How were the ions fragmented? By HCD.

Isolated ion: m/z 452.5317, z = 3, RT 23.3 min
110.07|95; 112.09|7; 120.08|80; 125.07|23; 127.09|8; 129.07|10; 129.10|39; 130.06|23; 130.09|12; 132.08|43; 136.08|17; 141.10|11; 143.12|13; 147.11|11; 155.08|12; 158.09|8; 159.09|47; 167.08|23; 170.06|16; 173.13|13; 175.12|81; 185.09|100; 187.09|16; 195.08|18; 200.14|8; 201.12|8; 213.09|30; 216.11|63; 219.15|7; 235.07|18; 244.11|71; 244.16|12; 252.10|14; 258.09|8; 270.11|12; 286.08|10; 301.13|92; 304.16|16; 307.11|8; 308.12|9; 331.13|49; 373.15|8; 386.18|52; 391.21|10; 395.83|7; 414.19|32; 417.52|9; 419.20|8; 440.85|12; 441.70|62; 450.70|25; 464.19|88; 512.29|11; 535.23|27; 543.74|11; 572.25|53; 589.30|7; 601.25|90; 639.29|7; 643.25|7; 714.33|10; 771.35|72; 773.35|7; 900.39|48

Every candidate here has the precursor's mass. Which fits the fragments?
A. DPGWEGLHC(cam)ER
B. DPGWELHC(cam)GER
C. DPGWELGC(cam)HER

A, peptide DPGWEGLHC(cam)ER. Number of matched b and y ions: 14 for A, 10 for B and 12 for C.

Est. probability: 99%
Fragment assignments:
175.12: y1
304.16: y2
464.19: y3
601.25: y4
301.13: y4++
714.33: y5
771.35: y6
386.18: y6++
900.39: y7
450.70: y7++
543.74: y8++
572.25: y9++
414.19: y10+++
213.09: b2
270.11: b3
158.09: y1-NH3
441.70: y7-H2O++
535.23: y8-NH3++
195.08: b2-H2O
252.10: b3-H2O
185.09: a2
127.09: PG-CO internal
155.08: PG internal
216.11: GW-CO internal
244.11: GW internal
373.15: GWE internal
110.07: immonium H
112.09: immonium R-NH3
159.09: immonium W